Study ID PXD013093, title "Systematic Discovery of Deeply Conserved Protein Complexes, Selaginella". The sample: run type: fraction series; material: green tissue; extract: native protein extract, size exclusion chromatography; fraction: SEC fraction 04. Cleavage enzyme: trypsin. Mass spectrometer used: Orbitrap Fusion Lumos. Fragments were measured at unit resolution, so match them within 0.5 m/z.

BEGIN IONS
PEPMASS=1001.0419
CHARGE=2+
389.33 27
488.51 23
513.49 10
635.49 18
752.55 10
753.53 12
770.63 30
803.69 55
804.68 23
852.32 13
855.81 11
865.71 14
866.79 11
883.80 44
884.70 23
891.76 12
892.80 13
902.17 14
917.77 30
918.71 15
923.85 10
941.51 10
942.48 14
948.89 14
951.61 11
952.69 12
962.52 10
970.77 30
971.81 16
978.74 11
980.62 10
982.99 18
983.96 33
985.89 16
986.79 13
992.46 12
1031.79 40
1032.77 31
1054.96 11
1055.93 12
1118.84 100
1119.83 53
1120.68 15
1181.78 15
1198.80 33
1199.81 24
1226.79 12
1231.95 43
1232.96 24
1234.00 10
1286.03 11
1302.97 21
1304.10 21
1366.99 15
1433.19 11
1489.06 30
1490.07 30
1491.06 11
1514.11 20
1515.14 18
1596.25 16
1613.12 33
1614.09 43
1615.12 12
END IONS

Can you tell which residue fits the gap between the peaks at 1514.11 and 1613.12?
With a residue mass of 99.07, valine (V) matches the gap of 99.01.

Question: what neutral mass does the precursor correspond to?
2000.069 Da, calculated as (m/z − 1.00728) × 2.

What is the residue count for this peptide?
A total of 19 residues.

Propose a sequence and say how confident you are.
SAQLIGEAISNNPAFVTLR (99%)

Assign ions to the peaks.
mz,ion
488.51,y4
635.49,y5
803.69,y7
917.77,y8
1031.79,y9
1118.84,y10
1231.95,y11
1302.97,y12
1489.06,y14
513.49,b5
770.63,b8
883.80,b9
970.77,b10
1198.80,b12
1366.99,b14
1514.11,b15
1613.12,b16
752.55,b8-H2O
753.53,b8-NH3
865.71,b9-H2O
952.69,b10-H2O
1181.78,b12-NH3
992.46,p-H2O^2
804.68,y7 M+1
884.70,b9 M+1
918.71,y8 M+1
971.81,b10 M+1
1032.77,y9 M+1
1119.83,y10 M+1
1199.81,b12 M+1
1232.96,y11 M+1
1304.10,y12 M+1
1490.07,y14 M+1
1515.14,b15 M+1

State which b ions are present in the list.
b5, b8, b9, b10, b12, b14, b15 and b16.